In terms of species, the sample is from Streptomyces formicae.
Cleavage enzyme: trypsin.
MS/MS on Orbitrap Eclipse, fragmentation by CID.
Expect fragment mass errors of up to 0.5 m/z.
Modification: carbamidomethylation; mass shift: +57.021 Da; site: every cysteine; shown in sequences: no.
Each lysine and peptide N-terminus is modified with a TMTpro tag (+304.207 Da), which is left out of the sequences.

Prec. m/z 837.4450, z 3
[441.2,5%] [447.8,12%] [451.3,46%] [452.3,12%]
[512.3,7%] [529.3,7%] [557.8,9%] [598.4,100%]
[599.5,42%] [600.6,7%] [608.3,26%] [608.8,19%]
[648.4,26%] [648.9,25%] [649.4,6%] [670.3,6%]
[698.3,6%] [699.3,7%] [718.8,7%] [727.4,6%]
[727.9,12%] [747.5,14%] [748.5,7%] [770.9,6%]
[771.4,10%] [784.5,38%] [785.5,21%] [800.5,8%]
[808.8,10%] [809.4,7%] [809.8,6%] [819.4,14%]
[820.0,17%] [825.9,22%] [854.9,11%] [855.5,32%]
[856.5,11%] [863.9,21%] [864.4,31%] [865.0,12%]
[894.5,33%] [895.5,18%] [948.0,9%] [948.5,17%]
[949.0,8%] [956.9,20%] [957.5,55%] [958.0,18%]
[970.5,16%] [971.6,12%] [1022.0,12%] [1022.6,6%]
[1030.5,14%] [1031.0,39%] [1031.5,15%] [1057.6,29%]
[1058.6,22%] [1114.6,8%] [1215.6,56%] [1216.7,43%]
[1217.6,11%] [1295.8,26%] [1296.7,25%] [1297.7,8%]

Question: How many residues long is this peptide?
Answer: A total of 17 residues.

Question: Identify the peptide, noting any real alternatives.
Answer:
#1 AVNSAFYGTPDLDAWFK [99%]

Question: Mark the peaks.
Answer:
451.3	y1
598.4	y2
784.5	y3
855.5	y4
970.5	y5
1295.8	y8
699.3	y9++
727.4	y10++
808.8	y11++
747.5	b5
894.5	b6
1057.6	b7
529.3	b7++
1114.6	b8
557.8	b8++
1215.6	b9
608.3	b9++
770.9	b12++
863.9	b14++
956.9	b15++
1031.0	b16++
819.4	b13-H2O++
854.9	b14-H2O++
948.0	b15-H2O++
452.3	y1 13C
599.5	y2 13C
748.5	b5 13C
785.5	y3 13C
856.5	y4 13C
895.5	b6 13C
971.6	y5 13C
1058.6	b7 13C
1216.7	b9 13C
1296.7	y8 13C